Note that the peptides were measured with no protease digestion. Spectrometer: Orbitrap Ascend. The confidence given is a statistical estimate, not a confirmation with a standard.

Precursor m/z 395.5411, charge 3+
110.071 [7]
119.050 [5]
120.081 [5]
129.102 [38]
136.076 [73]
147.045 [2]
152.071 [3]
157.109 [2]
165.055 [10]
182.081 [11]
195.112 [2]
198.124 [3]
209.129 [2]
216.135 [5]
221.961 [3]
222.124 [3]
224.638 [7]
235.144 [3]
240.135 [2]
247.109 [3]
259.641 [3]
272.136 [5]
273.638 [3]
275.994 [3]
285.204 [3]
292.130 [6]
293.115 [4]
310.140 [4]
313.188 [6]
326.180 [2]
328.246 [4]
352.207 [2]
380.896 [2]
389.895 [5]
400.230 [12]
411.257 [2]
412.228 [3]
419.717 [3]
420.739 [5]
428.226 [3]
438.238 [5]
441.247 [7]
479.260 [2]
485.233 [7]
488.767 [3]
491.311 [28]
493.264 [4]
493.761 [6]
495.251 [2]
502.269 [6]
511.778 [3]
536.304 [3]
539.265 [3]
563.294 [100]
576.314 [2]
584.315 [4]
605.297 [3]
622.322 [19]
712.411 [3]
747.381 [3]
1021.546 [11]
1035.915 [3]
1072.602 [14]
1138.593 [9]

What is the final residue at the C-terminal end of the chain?
Tyrosine, i.e. Y.

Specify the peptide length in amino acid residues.
Length: 9 residues.

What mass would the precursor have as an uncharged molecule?
It is 1183.601 Da, since (m/z − 1.00728) × 3 gives that value.

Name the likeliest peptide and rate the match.
* YKRDPSKQY 99%

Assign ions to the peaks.
136.076 = immonium Y | 182.081 = y1 | 198.124 = int(SK-H2O) | 216.135 = int(SK) | 224.638 = b3^2+ | 272.136 = int(RD) | 273.638 = b4-NH3^2+ | 285.204 = int(KR) | 292.130 = y2-H2O | 293.115 = y2-NH3 | 310.140 = y2 | 313.188 = int(PSK) | 400.230 = int(KRD) | 438.238 = y3 | 441.247 = int(PSKQ) | 493.264 = b8-H2O^2+ | 493.761 = b8-NH3^2+ | 502.269 = b8^2+ | 563.294 = b4 | 605.297 = y5-NH3 | 622.322 = y5 | 747.381 = b6 | 1021.546 = y8

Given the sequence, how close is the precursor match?
The error is +2.4 ppm, given a calculated m/z of 395.5401.